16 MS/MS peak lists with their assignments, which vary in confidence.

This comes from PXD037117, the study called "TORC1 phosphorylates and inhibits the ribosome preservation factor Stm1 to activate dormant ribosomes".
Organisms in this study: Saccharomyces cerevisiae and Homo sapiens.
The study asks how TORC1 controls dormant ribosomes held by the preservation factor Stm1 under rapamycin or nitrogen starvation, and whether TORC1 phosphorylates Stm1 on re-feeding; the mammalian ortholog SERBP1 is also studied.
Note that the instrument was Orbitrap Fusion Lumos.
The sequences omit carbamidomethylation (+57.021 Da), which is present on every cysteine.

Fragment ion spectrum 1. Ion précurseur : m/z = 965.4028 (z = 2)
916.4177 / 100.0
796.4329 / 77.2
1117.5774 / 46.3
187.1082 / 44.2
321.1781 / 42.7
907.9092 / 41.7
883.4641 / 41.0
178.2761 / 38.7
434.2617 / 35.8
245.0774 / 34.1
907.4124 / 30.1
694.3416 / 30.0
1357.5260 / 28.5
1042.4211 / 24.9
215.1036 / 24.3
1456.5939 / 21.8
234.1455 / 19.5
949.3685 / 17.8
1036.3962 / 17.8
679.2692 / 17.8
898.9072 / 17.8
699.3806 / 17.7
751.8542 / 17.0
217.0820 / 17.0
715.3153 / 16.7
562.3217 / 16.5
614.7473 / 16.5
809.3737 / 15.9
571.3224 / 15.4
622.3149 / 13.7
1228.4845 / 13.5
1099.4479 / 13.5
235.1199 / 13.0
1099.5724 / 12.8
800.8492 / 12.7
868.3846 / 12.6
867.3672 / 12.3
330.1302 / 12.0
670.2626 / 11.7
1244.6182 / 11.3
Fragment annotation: 187.1082 = a2, 215.1036 = b2, 234.1455 = y2, 235.1199 = internal PH, 321.1781 = y3, 330.1302 = b3, 434.2617 = y4, 562.3217 = y5, 622.3149 = y12-H3PO4++, 694.3416 = y14-H3PO4++, 699.3806 = y6, 751.8542 = y15-H3PO4++, 796.4329 = y7, 800.8492 = y15++, 809.3737 = y16-H3PO4++, 883.4641 = y8, 916.4177 = parent-H3PO4++, 949.3685 = b10-H3PO4, 1036.3962 = b11-H3PO4, 1099.5724 = y10-H2O, 1117.5774 = y10
Peptide: DVDDGSGS[Phospho]PHSPHQLSSK
Match probability: 0.90
Runners-up: DVDDGS[Phospho]GSPHSPHQLSSK, 0.05
The peaks do not settle the modification site.
Precursor mass error: +0.5 ppm | Measured neutral mass: 1928.791 Da

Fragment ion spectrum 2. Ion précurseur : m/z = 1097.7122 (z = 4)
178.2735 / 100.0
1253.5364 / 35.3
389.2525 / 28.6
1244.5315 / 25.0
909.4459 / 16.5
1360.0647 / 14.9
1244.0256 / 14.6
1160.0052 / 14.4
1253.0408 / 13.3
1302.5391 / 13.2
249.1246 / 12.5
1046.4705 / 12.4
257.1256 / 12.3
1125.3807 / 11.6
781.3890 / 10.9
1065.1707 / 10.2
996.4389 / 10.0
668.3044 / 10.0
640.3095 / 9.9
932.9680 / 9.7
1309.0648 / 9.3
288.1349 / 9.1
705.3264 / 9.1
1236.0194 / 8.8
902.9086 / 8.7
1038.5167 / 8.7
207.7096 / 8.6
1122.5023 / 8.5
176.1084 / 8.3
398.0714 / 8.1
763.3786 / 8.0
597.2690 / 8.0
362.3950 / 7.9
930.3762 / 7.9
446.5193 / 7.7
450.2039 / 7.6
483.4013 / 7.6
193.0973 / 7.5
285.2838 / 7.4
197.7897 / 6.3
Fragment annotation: nothing assigned
Peptide: none found
Measured neutral mass: 4386.820 Da

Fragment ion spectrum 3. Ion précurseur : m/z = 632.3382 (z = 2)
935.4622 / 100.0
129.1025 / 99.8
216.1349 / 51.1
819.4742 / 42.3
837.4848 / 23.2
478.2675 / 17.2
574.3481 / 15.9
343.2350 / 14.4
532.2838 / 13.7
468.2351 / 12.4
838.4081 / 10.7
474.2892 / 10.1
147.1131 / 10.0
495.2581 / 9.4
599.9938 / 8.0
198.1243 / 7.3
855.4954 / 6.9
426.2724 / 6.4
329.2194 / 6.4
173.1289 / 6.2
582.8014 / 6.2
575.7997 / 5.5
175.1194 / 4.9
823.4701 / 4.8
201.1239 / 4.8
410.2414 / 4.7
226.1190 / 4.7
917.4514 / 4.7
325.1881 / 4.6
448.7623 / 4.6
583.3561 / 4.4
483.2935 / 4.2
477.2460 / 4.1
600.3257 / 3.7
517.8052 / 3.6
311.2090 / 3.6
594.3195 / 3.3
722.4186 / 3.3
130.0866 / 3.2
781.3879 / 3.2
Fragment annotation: 129.1025 = y1-H2O, 130.0866 = y1-NH3, 147.1131 = y1, 173.1289 = a2, 198.1243 = internal SK-H2O, 201.1239 = b2, 216.1349 = internal SK, 226.1190 = internal PGA, 311.2090 = b3-H2O, 325.1881 = internal PGAV, 329.2194 = b3, 343.2350 = y3, 426.2724 = b4, 468.2351 = y9++, 483.2935 = b5, 532.2838 = y10++, 575.7997 = y11++, 583.3561 = parent-H3PO4++, 722.4186 = b8-H3PO4, 781.3879 = y7, 823.4701 = b9-H3PO4, 837.4848 = y9-H3PO4, 838.4081 = y8, 917.4514 = y9-H2O, 935.4622 = y9
Peptide: ISKPGAVS[Phospho]TPVK
Match probability: 0.50
Runners-up: ISKPGAVST[Phospho]PVK, 0.50
The peaks do not settle the modification site.
Measured neutral mass: 1262.662 Da

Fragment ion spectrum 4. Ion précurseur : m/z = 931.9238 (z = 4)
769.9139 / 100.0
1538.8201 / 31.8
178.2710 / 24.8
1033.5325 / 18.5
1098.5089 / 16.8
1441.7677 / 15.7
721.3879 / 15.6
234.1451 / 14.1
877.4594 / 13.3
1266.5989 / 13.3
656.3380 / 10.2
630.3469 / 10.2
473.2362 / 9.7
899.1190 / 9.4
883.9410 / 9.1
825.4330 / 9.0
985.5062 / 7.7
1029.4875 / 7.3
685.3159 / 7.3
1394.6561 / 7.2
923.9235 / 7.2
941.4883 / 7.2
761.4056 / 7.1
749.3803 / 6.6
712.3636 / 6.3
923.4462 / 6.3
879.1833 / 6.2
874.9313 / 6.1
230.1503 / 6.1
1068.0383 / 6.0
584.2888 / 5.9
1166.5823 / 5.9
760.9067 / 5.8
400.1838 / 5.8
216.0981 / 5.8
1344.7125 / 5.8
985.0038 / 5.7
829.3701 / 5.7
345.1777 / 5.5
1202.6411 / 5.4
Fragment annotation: 216.0981 = internal SQ, 230.1503 = b2, 234.1451 = y2, 345.1777 = b3, 400.1838 = internal PSQS, 473.2362 = b4, 630.3469 = y6, 685.3159 = b6, 721.3879 = y14++, 760.9067 = y15-H2O++, 761.4056 = y15-NH3++, 769.9139 = y15++, 825.4330 = y16-NH3++, 829.3701 = b8, 877.4594 = y17++, 941.4883 = y18++, 985.0038 = y19++, 985.5062 = y19++ iso1, 1029.4875 = b10, 1033.5325 = y20++, 1068.0383 = y21-H3PO4++, 1098.5089 = b11-H3PO4, 1202.6411 = y11, 1266.5989 = b13-H3PO4, 1344.7125 = y13, 1394.6561 = b14-H3PO4, 1441.7677 = y14, 1538.8201 = y15
Peptide: TKDQPDGSSLS[Phospho]PAQS[Phospho]PSQSQPPAASSLREPGLESK
Match probability: 0.95
Precursor mass error: -0.1 ppm | Measured neutral mass: 3723.666 Da

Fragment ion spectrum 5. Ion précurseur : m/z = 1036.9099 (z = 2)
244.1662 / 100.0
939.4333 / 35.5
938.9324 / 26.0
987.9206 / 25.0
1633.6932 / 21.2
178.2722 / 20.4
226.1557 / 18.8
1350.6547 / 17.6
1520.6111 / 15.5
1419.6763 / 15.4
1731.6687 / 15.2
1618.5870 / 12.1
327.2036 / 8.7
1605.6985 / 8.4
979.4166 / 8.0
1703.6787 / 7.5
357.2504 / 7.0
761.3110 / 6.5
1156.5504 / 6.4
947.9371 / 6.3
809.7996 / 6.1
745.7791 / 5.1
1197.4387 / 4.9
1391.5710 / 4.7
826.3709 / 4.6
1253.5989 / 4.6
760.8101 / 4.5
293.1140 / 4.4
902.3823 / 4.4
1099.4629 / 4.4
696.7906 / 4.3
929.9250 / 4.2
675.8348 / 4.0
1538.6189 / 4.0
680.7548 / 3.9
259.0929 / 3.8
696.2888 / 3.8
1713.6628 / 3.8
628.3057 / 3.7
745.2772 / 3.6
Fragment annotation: nothing assigned
Peptide: not identified
Measured neutral mass: 2071.805 Da

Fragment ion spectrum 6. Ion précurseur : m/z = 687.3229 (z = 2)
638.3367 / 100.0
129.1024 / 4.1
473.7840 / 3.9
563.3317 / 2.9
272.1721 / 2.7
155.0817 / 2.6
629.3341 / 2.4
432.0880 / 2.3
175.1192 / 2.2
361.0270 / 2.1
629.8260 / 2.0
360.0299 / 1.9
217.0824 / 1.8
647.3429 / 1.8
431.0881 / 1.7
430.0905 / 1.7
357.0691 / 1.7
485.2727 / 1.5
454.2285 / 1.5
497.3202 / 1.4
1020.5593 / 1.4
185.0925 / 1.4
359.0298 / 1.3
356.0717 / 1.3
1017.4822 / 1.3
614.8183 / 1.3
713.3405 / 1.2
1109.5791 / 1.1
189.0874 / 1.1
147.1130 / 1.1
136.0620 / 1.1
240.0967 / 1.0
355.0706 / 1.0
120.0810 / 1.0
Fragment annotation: nothing assigned
Peptide: no peptide assigned
Measured neutral mass: 1372.631 Da

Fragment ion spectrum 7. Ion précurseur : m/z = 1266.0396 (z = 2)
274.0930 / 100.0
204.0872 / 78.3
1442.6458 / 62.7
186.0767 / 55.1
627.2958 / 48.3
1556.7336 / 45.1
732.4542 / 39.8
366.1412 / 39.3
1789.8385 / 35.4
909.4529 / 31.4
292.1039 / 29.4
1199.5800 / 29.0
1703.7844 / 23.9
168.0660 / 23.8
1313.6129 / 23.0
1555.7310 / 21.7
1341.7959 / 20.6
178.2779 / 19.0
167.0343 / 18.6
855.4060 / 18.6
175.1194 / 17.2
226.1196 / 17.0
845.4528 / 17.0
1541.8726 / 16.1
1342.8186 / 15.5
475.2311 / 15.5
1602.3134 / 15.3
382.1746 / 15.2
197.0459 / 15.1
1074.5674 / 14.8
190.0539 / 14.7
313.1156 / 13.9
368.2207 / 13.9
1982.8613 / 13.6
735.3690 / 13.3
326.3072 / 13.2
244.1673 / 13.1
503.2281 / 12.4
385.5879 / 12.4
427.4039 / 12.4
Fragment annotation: nothing assigned
Peptide: no peptide assigned
Measured neutral mass: 2530.065 Da

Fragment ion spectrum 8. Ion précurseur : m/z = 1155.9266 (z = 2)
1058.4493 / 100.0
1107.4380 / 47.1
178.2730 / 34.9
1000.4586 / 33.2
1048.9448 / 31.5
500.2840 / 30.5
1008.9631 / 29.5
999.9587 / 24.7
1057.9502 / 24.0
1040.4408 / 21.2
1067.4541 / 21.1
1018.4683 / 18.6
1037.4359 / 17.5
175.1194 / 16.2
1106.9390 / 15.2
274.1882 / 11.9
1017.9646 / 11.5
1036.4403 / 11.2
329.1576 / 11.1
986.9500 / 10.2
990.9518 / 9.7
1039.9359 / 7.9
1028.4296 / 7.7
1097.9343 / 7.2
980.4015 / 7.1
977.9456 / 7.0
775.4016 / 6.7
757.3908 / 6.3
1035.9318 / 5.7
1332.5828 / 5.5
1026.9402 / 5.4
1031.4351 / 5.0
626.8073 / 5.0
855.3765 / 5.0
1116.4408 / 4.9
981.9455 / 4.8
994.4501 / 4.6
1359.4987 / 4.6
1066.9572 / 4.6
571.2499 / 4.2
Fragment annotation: nothing assigned
Peptide: unknown
Measured neutral mass: 2309.839 Da

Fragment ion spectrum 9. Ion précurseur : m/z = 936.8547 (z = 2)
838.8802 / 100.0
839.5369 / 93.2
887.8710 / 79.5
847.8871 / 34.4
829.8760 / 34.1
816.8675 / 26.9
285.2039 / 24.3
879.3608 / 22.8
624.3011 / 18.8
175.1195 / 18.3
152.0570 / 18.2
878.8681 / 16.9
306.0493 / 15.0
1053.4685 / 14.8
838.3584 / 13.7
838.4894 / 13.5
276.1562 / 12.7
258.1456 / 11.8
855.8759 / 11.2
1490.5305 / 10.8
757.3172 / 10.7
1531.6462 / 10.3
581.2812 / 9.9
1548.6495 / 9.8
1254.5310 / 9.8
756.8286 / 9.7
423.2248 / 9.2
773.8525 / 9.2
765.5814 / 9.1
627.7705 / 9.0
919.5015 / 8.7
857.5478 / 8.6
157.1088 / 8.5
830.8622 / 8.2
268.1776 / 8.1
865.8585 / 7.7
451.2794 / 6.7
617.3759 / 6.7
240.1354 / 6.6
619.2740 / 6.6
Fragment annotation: nothing assigned
Peptide: unassigned
Measured neutral mass: 1871.695 Da

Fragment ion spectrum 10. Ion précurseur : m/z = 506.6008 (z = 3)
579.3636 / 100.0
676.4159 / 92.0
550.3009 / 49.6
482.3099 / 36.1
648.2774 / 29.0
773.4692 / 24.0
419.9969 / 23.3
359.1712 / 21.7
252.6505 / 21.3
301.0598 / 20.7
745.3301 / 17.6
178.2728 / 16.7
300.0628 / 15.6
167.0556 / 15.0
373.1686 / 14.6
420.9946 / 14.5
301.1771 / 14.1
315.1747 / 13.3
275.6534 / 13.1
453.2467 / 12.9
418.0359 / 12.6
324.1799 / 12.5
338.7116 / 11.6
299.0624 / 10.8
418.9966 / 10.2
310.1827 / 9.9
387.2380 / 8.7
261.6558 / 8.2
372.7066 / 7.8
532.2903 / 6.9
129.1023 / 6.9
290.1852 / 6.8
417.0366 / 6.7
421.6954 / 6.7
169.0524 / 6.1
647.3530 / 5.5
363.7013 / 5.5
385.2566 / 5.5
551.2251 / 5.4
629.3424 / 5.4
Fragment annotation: 275.6534 = b6-H3PO4++, 290.1852 = y5++, 324.1799 = b7-H3PO4++, 338.7116 = y6++, 372.7066 = b8-H3PO4++, 373.1686 = b7++, 385.2566 = y3, 387.2380 = y7++, 421.6954 = b8++, 453.2467 = b5-H3PO4, 482.3099 = y4, 550.3009 = b6-H3PO4, 551.2251 = b5, 579.3636 = y5, 647.3530 = b7-H3PO4, 648.2774 = b6, 676.4159 = y6, 745.3301 = b7, 773.4692 = y7
Peptide: KAPSS[Phospho]PPPPPPPLR
Match probability: 0.60
Runners-up: KAPS[Phospho]SPPPPPPPLR, 0.40
The peaks do not settle the modification site.
Measured neutral mass: 1516.781 Da

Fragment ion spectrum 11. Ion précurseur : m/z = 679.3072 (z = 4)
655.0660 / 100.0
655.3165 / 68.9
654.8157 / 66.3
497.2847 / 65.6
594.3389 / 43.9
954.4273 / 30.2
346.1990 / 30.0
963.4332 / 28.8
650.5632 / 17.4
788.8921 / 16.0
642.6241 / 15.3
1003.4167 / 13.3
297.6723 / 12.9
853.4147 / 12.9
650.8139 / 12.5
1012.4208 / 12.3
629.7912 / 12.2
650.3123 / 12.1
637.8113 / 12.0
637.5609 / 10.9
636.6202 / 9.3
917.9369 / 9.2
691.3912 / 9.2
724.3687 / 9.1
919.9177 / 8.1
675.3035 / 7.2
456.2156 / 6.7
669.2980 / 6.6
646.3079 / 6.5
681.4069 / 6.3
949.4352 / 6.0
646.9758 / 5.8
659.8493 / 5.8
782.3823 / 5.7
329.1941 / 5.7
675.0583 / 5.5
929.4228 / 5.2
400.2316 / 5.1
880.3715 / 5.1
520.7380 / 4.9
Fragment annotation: 297.6723 = y6++, 329.1941 = y3, 346.1990 = y7++, 400.2316 = y4, 456.2156 = b8-H3PO4++, 497.2847 = y5, 520.7380 = b9-H3PO4++, 594.3389 = y6, 637.5609 = y23++++, 637.8113 = y23++++ iso1, 654.8157 = parent-H3PO4++++, 655.0660 = parent-H3PO4++++ iso1, 655.3165 = parent-H3PO4++++ iso2, 659.8493 = y13++, 675.0583 = parent-NH3++++, 675.3035 = parent-NH3++++ iso1, 691.3912 = y7, 724.3687 = y14++, 782.3823 = b7-H3PO4, 788.8921 = y15++, 853.4147 = y16++, 917.9369 = y17++, 919.9177 = b16-H3PO4++, 963.4332 = b17-H3PO4++, 1003.4167 = b17-H2O++, 1012.4208 = b17++
Peptide: S[Phospho]PSRDKEEEEEERPGTSPPPAPGR
Match probability: 0.70
Runners-up: SPS[Phospho]RDKEEEEEERPGTSPPPAPGR, 0.30
The peaks do not settle the modification site.
Measured neutral mass: 2713.200 Da

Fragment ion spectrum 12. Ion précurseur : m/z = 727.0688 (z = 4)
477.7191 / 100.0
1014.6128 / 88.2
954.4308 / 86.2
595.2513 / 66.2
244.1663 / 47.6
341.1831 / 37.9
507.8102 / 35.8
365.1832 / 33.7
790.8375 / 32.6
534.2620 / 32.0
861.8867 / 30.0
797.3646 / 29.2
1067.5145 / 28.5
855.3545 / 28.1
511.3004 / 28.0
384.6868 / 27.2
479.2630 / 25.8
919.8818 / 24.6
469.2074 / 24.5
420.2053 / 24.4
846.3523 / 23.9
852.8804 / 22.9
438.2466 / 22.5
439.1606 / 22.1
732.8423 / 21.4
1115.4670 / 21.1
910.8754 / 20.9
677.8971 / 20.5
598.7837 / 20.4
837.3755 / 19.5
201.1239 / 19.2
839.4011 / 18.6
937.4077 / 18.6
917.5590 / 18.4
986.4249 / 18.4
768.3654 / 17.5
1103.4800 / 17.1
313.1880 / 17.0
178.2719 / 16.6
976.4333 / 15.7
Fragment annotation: 244.1663 = y2, 313.1880 = y3-H3PO4, 384.6868 = b7++, 420.2053 = b8++, 438.2466 = b4, 469.2074 = b9-NH3++, 477.7191 = b9++, 534.2620 = b10++, 595.2513 = y5, 598.7837 = b11++, 768.3654 = b7, 790.8375 = y13++, 837.3755 = y7, 839.4011 = b8, 846.3523 = y14-H2O++, 855.3545 = y14++, 910.8754 = y15-H2O++, 919.8818 = y15++, 937.4077 = b9-NH3, 954.4308 = b9, 1067.5145 = b10, 1103.4800 = y9
Peptide: KTAHNSEADLEESFNEHELEPSS[Phospho]PK
Match probability: 0.95
Precursor mass error: +0.3 ppm | Measured neutral mass: 2904.246 Da

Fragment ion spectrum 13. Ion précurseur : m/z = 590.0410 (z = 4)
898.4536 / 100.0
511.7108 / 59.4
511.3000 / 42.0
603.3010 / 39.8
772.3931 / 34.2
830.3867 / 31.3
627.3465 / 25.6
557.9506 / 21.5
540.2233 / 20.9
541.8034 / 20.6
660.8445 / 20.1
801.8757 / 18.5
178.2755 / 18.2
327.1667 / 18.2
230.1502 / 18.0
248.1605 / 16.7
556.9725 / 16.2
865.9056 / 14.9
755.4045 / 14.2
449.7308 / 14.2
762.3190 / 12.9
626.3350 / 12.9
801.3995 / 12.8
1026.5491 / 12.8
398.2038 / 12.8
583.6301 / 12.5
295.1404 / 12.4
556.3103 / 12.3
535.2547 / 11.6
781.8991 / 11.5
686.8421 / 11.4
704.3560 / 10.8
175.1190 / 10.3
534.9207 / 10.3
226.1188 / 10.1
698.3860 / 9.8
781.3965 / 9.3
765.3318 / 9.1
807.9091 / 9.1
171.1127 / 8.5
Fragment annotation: 226.1188 = internal PQ, 230.1502 = b2, 248.1605 = y2, 327.1667 = internal PTQ, 398.2038 = internal PTQA, 449.7308 = y8++, 534.9207 = y14+++, 535.2547 = y14+++ iso1, 556.3103 = b5, 603.3010 = y5, 626.3350 = y11++, 627.3465 = b6, 660.8445 = y12-H3PO4++, 698.3860 = b7, 755.4045 = b8, 781.3965 = y15-H3PO4++, 781.8991 = y15-H3PO4++ iso1, 801.3995 = y7, 801.8757 = y14++, 830.3867 = y15++, 865.9056 = y16++, 898.4536 = y8, 1026.5491 = y9
Peptide: TKPTQAAGPSS[Phospho]PQKPPTPEETK
Match probability: 0.95
Precursor mass error: +1.6 ppm | Measured neutral mass: 2356.135 Da

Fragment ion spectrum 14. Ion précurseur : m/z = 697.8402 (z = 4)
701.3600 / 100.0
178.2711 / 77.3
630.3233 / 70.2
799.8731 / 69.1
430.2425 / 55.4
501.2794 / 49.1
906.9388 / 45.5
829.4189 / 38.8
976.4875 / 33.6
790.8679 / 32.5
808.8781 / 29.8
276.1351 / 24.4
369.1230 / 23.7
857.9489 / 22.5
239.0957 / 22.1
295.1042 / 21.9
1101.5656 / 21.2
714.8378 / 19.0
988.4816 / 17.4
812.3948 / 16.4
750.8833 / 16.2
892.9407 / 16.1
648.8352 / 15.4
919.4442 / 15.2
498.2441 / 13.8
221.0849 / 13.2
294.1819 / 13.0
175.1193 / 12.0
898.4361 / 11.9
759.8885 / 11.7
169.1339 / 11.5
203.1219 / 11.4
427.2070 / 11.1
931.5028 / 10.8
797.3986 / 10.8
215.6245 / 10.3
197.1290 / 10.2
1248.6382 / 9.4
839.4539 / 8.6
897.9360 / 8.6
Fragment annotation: nothing assigned
Peptide: no confident match
Measured neutral mass: 2787.332 Da

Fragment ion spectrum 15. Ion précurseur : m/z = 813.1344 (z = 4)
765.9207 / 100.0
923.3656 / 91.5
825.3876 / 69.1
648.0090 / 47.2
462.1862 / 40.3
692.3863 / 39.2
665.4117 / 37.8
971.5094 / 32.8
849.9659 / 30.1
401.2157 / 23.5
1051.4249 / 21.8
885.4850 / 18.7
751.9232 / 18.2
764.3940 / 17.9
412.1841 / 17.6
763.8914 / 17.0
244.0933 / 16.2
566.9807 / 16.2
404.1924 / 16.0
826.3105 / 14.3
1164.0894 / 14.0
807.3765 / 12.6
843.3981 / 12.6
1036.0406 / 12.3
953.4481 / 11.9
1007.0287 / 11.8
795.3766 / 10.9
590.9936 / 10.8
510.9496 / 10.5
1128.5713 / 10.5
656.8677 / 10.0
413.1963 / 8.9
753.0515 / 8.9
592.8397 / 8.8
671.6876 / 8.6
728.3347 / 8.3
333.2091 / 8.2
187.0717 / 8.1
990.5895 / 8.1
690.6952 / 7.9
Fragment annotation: nothing assigned
Peptide: unidentified
Measured neutral mass: 3248.508 Da

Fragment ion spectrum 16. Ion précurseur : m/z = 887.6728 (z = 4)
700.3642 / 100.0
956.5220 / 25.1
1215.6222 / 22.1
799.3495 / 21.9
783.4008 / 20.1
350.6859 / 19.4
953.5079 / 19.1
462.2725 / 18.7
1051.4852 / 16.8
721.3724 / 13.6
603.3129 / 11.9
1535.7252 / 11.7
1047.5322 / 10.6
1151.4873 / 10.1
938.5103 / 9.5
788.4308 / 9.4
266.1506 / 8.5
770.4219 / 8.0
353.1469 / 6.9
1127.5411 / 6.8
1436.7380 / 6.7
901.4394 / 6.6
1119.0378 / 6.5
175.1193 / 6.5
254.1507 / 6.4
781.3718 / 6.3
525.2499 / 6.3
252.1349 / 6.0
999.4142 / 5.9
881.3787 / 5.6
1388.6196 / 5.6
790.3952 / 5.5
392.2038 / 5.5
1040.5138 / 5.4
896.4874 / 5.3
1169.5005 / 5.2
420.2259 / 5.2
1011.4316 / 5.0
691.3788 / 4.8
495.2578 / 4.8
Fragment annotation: nothing assigned
Peptide: none found
Measured neutral mass: 3546.662 Da